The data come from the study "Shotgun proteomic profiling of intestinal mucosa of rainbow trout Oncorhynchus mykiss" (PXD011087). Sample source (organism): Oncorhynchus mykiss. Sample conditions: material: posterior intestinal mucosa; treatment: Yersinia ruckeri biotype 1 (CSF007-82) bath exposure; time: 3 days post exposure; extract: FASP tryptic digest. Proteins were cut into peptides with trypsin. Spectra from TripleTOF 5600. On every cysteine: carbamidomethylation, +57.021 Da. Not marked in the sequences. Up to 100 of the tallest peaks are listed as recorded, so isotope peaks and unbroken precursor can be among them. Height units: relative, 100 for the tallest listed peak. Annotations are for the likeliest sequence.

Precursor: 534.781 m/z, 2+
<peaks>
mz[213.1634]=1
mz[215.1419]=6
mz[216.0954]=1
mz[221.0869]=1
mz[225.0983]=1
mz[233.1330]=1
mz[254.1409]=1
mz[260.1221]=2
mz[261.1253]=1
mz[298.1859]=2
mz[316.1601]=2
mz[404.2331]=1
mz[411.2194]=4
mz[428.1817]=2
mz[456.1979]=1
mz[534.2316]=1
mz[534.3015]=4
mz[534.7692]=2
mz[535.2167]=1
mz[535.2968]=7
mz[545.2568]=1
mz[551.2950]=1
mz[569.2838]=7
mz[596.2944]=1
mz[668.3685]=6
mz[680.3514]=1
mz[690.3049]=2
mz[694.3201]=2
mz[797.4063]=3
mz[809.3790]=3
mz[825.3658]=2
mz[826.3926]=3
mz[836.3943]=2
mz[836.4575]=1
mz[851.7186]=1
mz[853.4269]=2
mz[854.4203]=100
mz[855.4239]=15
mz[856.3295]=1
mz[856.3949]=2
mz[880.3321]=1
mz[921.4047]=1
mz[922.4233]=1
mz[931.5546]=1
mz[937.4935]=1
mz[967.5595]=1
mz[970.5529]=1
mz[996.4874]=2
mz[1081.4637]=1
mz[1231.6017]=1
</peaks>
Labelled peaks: {"854.42": "y8", "855.42": "y8 M+1", "569.28": "y5", "668.37": "y6", "215.14": "b2", "411.22": "y3", "797.41": "y7", "260.12": "internal-SAT"}
Rank 1: TIGEVSATYK - secure
Elemental formula: C47H77N11O17; Matched intensity: 68%; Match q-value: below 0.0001; Measured neutral mass: 1067.547 Da